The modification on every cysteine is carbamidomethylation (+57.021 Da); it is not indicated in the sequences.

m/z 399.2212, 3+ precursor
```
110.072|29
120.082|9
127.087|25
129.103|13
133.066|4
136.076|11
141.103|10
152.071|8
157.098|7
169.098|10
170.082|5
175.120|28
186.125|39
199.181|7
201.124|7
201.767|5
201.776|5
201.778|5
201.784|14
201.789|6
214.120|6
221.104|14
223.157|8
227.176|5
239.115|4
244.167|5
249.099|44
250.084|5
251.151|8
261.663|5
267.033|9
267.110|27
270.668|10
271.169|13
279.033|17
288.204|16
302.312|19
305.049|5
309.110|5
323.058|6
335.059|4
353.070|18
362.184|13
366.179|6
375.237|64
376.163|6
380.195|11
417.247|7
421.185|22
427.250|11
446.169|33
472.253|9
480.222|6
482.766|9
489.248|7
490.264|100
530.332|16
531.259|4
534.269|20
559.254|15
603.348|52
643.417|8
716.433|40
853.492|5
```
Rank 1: NVEHILDSLR 0.99
Precursor mass error: +5.1 ppm | Intensity explained: 57% | Cleavages seen: 8 of 9 | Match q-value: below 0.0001 | Protein: NAD kinase 2, mitochondrial (NADK2, A0A3Q1LR42) | Organism: Bos taurus | Neutral mass: 1194.642 Da | Residues the ladder does not order: N1-V2
Fragment ions:
```
110.072|29 (imm. H)
120.082|9 (?)
127.087|25 (?)
129.103|13 (?)
133.066|4 (?)
136.076|11 (?)
141.103|10 (?)
152.071|8 (?)
157.098|7 (?)
169.098|10 (?)
170.082|5 (?)
175.120|28 (y(1))
186.125|39 (a(2))
199.181|7 (int. IL-CO)
201.124|7 (int. SL)
201.767|5 (?)
201.776|5 (?)
201.778|5 (?)
201.784|14 (?)
201.789|6 (?)
214.120|6 (b(2))
221.104|14 (?)
223.157|8 (int. HI-CO)
227.176|5 (int. IL)
239.115|4 (int. EH-CO)
244.167|5 (?)
249.099|44 (int. EH-H2O)
250.084|5 (?)
251.151|8 (int. HI)
261.663|5 (?)
267.033|9 (?)
267.110|27 (int. EH)
270.668|10 (?)
271.169|13 (?)
279.033|17 (?)
288.204|16 (y(2))
302.312|19 (?)
305.049|5 (?)
309.110|5 (?)
323.058|6 (?)
335.059|4 (?)
353.070|18 (?)
362.184|13 (int. EHI-H2O)
366.179|6 (int. VEH)
375.237|64 (y(3))
376.163|6 (?)
380.195|11 (int. EHI)
417.247|7 (?)
421.185|22 (?)
427.250|11 (y(7)(2+))
446.169|33 (?)
472.253|9 (y(4)-H2O)
480.222|6 (b(4))
482.766|9 (y(8)-H2O(2+))
489.248|7 (?)
490.264|100 (y(4))
530.332|16 (?)
531.259|4 (?)
534.269|20 (?)
559.254|15 (?)
603.348|52 (y(5))
643.417|8 (?)
716.433|40 (y(6))
853.492|5 (y(7))
```

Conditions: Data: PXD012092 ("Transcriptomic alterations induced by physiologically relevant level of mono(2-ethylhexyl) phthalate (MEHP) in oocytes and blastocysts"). The sample was sourced from Bos taurus. Sample conditions: material: in vitro matured oocytes (pool of 200). The proteins were cleaved with trypsin. Acquisition was done on Q Exactive.